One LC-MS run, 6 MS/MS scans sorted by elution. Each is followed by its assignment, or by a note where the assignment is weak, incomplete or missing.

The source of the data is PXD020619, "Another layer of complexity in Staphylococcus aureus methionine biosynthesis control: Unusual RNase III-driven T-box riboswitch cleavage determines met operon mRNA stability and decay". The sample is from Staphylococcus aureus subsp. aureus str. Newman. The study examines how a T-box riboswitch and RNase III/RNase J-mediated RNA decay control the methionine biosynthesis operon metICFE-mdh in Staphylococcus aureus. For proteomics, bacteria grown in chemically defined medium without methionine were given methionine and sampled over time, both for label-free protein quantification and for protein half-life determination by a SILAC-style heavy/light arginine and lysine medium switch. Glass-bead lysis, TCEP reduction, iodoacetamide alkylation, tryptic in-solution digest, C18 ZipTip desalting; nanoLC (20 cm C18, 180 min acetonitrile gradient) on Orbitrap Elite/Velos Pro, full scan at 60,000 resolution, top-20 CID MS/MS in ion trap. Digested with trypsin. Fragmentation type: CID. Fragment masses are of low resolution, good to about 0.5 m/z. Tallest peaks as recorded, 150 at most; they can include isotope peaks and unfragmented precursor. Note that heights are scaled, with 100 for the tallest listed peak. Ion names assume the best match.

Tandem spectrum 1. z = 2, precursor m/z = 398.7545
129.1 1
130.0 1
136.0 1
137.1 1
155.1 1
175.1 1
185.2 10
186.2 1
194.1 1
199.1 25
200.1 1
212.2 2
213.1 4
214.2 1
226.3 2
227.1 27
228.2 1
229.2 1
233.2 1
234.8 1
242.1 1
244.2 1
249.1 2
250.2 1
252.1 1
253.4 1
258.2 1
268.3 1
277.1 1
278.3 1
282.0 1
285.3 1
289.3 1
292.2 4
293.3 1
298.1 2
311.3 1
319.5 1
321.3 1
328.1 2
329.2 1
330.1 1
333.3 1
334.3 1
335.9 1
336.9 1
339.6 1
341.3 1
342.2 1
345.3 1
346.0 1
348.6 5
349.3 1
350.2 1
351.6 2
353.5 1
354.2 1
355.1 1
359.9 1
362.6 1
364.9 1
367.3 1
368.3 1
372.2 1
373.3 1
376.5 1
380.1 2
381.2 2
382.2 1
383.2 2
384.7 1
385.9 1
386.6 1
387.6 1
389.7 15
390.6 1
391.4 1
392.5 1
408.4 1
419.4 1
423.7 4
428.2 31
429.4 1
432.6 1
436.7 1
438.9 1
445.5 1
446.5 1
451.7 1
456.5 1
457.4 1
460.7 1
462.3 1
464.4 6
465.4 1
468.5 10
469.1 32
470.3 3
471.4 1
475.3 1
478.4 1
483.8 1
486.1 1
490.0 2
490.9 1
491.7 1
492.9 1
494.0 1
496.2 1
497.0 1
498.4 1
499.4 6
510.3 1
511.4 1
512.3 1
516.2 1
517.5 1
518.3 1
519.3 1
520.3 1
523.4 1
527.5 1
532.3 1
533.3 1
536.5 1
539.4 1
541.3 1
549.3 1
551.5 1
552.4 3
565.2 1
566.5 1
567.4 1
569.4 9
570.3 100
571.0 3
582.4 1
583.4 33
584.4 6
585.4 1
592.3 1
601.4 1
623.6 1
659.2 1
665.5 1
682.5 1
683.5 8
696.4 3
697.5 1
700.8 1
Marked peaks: 199.1 (a2); 227.1 (b2); 389.7 (precursor-H2O^2); 499.4 (y5); 552.4 (y6-H2O); 570.3 (y6); 683.5 (y7)
Leading candidate: ILATSVGK[+8.0142] - 98%
Formula: C29[13C]6H65N7[15N]2O11
Bond coverage: 3 of 7

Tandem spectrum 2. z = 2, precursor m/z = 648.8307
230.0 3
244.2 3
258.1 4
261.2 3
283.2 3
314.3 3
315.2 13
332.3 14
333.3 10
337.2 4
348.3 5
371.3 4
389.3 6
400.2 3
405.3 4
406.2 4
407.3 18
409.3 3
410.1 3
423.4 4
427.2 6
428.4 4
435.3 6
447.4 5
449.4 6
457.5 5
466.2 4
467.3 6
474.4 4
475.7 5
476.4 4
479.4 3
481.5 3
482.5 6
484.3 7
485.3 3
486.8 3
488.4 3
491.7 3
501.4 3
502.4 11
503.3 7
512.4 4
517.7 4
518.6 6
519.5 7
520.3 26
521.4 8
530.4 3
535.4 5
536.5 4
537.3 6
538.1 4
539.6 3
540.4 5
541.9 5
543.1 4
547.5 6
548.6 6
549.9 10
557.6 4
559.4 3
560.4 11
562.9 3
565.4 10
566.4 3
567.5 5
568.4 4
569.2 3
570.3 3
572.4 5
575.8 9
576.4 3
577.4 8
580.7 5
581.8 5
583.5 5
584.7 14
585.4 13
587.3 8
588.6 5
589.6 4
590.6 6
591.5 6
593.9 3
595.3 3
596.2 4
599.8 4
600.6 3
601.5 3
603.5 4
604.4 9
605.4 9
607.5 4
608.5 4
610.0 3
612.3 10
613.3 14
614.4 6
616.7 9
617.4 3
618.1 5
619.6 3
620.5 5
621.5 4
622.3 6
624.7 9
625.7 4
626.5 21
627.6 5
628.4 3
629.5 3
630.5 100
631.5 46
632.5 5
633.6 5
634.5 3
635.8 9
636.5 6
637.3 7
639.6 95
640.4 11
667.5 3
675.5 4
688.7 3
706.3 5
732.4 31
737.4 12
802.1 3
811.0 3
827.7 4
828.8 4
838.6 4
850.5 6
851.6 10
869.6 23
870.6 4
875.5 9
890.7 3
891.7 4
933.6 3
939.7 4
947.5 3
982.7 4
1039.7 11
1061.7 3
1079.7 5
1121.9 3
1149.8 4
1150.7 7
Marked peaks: 258.1 (b2); 315.2 (b3); 447.4 (y4); 520.3 (y10^2); 560.4 (y5); 565.4 (b5); 566.4 (b5 isotope); 604.4 (b6-H2O); 622.3 (b6); 639.6 (precursor-H2O^2); 675.5 (y6); 732.4 (y7); 737.4 (b7); 850.5 (b8); 851.6 (y8-H2O); 869.6 (y8); 870.6 (y8 isotope); 933.6 (b9-H2O); 1039.7 (y10)
Leading candidate: [+57.0215]-AEGLHGDITQAK - 70%

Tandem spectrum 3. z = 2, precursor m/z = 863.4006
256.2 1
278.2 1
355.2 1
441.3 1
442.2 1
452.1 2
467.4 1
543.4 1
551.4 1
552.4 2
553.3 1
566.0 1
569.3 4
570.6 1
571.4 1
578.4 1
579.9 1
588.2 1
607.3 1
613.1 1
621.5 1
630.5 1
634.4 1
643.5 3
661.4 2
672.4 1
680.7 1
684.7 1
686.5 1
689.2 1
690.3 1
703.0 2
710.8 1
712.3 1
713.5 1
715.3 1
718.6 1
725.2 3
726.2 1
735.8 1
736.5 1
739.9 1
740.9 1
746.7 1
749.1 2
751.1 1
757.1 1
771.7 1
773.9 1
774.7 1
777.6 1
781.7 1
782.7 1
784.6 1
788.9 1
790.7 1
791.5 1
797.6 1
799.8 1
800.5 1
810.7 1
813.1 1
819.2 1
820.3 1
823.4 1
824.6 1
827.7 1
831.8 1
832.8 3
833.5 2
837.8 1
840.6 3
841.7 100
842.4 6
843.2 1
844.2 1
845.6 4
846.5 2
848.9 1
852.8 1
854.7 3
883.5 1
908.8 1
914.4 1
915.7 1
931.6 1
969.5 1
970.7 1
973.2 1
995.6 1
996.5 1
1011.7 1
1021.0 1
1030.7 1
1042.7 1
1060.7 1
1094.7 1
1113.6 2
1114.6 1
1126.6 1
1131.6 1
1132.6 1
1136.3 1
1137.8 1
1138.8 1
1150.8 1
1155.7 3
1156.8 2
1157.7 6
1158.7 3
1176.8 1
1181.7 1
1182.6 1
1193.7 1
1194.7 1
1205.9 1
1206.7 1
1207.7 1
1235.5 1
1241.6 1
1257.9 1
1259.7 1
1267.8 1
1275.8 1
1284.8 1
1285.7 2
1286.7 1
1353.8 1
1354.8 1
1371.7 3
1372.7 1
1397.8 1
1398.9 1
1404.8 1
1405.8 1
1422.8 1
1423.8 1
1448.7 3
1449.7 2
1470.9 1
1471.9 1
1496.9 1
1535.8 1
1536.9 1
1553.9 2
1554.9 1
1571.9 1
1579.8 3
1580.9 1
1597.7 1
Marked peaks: 569.3 (y4); 840.6 (y6); 854.7 (precursor-H2O^2); 1155.7 (y8); 1156.8 (y8 isotope); 1157.7 (b9); 1158.7 (b9 isotope); 1285.7 (b10); 1286.7 (b10 isotope); 1371.7 (y10); 1372.7 (y10 isotope); 1448.7 (b11); 1449.7 (b11 isotope); 1579.8 (b12)
Leading candidate: [+26.0157]-TQVSEWERDQYMK - 85%
Bond coverage: 7 of 12

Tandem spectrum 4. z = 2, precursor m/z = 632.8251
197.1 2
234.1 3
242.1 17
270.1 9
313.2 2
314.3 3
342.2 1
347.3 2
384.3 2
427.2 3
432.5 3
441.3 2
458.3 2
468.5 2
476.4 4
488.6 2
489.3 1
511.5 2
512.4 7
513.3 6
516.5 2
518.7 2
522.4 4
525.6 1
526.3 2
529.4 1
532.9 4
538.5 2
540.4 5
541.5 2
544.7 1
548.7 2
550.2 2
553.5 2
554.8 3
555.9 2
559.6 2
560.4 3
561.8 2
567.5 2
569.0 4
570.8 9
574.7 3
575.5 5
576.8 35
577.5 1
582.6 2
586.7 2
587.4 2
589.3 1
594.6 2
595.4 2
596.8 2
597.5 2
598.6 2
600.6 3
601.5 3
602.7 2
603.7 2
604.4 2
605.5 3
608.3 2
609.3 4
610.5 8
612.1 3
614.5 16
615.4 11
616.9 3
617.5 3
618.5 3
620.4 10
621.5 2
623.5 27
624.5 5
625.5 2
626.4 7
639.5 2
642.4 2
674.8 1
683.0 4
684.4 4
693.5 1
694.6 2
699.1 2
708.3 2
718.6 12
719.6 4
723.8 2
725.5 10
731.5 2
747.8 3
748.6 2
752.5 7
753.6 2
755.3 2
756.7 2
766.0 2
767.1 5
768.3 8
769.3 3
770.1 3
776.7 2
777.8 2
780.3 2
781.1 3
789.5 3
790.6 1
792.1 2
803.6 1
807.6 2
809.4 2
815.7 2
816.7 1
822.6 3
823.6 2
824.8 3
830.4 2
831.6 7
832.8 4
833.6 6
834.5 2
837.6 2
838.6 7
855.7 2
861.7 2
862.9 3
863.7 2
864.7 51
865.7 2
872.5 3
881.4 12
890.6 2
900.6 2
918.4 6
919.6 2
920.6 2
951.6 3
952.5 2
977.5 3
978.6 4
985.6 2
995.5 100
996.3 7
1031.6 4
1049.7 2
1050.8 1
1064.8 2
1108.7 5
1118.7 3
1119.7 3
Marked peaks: 234.1 (y2); 242.1 (a2); 270.1 (b2); 347.3 (y3); 384.3 (b3); 458.3 (y4-H2O); 476.4 (y4); 513.3 (b4); 789.5 (b6); 790.6 (b6 isotope); 881.4 (y7); 918.4 (b7); 919.6 (b7 isotope); 977.5 (y8-H2O); 995.5 (y8); 1031.6 (b8); 1118.7 (b9)
Leading candidate: [+57.0215]-VINEEFEISK - 85%
Formula: C56H89N13O20
Bond coverage: 7 of 9
Protein's organism: Staphylococcus aureus

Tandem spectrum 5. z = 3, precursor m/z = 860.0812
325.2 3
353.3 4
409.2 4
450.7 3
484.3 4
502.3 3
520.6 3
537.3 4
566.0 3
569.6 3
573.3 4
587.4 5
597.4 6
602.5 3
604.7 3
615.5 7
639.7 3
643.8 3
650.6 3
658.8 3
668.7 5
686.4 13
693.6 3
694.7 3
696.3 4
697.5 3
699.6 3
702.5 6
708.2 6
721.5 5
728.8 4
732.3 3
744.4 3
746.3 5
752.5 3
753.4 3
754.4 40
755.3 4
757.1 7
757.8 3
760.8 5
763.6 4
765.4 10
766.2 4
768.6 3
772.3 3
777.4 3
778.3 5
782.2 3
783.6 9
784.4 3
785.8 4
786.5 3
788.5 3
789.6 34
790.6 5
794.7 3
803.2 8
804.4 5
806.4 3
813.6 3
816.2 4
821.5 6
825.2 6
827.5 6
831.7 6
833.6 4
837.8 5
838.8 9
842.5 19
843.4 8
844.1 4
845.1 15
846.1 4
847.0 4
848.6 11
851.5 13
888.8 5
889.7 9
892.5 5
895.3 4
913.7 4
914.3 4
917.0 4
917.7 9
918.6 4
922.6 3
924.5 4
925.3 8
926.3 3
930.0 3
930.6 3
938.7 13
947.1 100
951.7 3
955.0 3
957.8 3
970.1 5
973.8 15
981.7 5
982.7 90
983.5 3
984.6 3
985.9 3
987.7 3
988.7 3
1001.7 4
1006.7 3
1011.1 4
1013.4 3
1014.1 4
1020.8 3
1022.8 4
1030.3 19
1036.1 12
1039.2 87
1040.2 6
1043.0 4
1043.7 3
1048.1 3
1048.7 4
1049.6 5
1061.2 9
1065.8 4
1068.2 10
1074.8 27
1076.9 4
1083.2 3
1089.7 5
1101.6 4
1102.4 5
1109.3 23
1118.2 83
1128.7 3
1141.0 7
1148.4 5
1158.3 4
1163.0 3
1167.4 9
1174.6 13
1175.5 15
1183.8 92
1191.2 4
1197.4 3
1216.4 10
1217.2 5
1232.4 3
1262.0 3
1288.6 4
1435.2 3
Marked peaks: 502.3 (b5); 615.5 (b6); 686.4 (b7); 783.6 (b8-NH3 or y21-H2O^3); 789.6 (y21^3 or y13^2); 803.2 (y7); 804.4 (y7 isotope); 889.7 (y15^2); 917.7 (y8); 918.6 (y8 isotope); 947.1 (y16^2); 982.7 (y17^2); 1039.2 (y18^2); 1061.2 (b19^2); 1074.8 (y19^2); 1118.2 (y20^2); 1167.4 (b21^2); 1174.6 (y21-H2O^2); 1183.8 (y21^2); 1216.4 (b22^2)
Leading candidate: VLMSALANAEHN[+0.9840]YDMNTDELVVK - 40%; alternatively VLMSALAN[+0.9840]AEHNYDMNTDELVVK - 35%; alternatively VLMSALANAEHNYDMN[+0.9840]TDELVVK - 15%
Protein's organism: Staphylococcus aureus

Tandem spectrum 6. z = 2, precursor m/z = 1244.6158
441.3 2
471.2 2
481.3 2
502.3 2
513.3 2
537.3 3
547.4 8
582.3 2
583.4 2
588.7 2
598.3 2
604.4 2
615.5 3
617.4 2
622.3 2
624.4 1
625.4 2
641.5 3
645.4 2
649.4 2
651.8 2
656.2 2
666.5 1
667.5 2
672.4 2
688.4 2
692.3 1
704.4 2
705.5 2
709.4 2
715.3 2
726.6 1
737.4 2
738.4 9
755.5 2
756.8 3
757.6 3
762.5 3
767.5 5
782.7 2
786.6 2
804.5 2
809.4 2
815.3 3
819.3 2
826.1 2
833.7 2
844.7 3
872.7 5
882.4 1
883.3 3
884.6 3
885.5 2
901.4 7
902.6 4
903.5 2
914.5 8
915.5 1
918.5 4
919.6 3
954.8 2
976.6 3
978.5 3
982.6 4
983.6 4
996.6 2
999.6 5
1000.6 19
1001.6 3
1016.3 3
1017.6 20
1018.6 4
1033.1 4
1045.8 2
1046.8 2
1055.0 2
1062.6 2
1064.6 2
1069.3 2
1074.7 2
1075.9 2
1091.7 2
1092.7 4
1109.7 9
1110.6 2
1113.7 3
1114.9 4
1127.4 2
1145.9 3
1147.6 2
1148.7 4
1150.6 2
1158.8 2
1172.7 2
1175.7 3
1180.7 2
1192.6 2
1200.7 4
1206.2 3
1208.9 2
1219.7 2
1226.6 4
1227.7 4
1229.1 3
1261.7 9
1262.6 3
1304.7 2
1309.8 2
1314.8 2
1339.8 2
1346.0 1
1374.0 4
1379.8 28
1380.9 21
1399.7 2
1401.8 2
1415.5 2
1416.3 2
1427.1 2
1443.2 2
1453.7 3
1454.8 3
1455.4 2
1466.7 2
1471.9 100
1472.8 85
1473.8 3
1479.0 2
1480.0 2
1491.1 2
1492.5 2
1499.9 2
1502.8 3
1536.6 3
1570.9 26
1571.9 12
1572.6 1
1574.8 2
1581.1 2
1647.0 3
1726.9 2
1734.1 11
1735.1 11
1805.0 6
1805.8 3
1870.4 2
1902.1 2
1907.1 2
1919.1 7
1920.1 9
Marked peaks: 547.4 (y5); 667.5 (b7-NH3); 738.4 (b8-NH3); 767.5 (y7); 901.4 (b9-NH3); 902.6 (b9-NH3 isotope); 914.5 (y8); 915.5 (y8 isotope); 918.5 (b9); 999.6 (b10-H2O); 1000.6 (b10-NH3); 1001.6 (b10-NH3 isotope); 1017.6 (b10); 1018.6 (b10 isotope); 1227.7 (b12); 1261.7 (y11); 1262.6 (y11 isotope); 1453.7 (y13-H2O); 1471.9 (y13); 1472.8 (y13 isotope); 1570.9 (y14); 1571.9 (y14 isotope); 1734.1 (y15); 1735.1 (y15 isotope); 1805.0 (y16); 1805.8 (y16 isotope); 1919.1 (y17); 1920.1 (y17 isotope)
Leading candidate: GN[+0.9840]AQVVNAYVPLSEMFGYATSLR - 50%; alternatively GNAQVVN[+0.9840]AYVPLSEMFGYATSLR - 25%; alternatively GNAQ[+0.9840]VVNAYVPLSEMFGYATSLR - 20%